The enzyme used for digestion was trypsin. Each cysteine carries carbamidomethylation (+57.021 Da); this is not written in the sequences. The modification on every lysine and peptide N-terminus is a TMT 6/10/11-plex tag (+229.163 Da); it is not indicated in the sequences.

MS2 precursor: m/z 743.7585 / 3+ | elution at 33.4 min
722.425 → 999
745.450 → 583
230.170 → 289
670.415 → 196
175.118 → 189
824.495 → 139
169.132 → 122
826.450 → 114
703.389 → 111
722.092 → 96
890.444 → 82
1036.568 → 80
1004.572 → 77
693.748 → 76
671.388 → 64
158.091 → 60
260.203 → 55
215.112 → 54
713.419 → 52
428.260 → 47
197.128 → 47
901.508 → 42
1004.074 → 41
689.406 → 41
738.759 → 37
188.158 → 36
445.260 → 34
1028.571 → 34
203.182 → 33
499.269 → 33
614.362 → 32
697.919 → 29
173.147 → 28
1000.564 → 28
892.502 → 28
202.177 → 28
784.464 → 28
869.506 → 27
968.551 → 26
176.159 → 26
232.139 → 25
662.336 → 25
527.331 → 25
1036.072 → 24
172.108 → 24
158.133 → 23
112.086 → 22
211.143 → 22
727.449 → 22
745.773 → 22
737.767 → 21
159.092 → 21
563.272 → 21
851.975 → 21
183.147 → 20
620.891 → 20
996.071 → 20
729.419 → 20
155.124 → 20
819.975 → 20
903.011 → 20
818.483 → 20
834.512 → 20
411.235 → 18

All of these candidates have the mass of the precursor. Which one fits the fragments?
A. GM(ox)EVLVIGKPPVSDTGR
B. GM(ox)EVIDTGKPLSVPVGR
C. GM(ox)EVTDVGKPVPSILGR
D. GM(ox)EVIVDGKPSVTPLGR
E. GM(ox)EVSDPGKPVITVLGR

Answer: B (GM(ox)EVIDTGKPLSVPVGR).

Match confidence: 99%
Fragment matches:
112.09  immonium R-NH3
158.09  y_1-NH3+
175.12  y_1+
215.11  y_2-NH3+
230.17  whole tag
232.14  y_2+
411.24  y_4-NH3+
428.26  y_4+
499.27  b_3-CH4SO+
527.33  y_5+
563.27  b_3+
614.36  y_6+
662.34  b_4+
670.42  y_11++
703.39  b_9++
722.43  precursor-CH4SO+++
727.45  y_7+
784.46  y_13++
824.50  y_8+
826.45  b_6-CH4SO+
851.98  b_12++
890.44  b_6+
892.50  b_13-H2O++
901.51  b_13++